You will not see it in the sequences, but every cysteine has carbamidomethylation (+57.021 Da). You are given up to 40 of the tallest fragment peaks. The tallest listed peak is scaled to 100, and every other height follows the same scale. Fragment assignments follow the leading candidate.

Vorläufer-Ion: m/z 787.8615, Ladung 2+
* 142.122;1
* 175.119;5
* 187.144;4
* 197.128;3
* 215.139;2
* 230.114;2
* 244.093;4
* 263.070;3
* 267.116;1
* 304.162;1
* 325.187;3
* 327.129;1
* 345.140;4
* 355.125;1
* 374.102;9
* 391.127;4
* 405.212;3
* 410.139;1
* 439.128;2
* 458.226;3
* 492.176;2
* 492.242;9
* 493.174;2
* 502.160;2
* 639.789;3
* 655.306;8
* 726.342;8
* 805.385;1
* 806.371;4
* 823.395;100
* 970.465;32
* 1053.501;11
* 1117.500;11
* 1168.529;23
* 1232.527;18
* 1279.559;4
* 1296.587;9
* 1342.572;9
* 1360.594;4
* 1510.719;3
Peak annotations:
ion	m/z
y1	175.119
a2	187.144
b2-H2O	197.128
b2	215.139
TQ internal	230.114
QD internal	244.093
DM[Oxidation] internal	263.070
y2	304.162
b3-H2O	325.187
TQD-H2O internal	327.129
TQD internal	345.140
QDM[Oxidation] internal	391.127
y3	405.212
DM[Oxidation]F internal	410.139
b4	458.226
TQDM[Oxidation] internal	492.176
y4	492.242
y5	655.306
y6	726.342
y7-H2O	805.385
y7-NH3	806.371
y7	823.395
y8	970.465
y9-CH4SO	1053.501
y9	1117.500
y10-CH4SO	1168.529
y10	1232.527
y11-CH4SO	1296.587
y11-H2O	1342.572
y11	1360.594
Assignment: LTQDM[Oxidation]FPAYSTER
Posterior probability: 99%
PTMs: oxidation on M5
Formula: C68H103N17O24S
Share of listed intensity explained: 91%
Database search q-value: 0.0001
Protein: Zinc finger protein on ecdysone puffs isoform X1 (LOC113494806, A0A7E5VLA1)
Species: Trichoplusia ni
Measured neutral mass: 1573.708 Da
Residues whose order the peaks leave open: L1-T2

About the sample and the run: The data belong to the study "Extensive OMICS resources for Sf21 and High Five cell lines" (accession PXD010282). Species listed for the study: Spodoptera frugiperda and Trichoplusia ni. The sample: strain: High Five; material: cells; extract: tryptic peptides, high pH reversed-phase prefractionated; method: MaxQuant Andromeda peak list, HCD FTMS. Cleavage enzyme: trypsin. These are deconvoluted peaks, so an ion of higher charge, the precursor included, can appear at its 1+ m/z.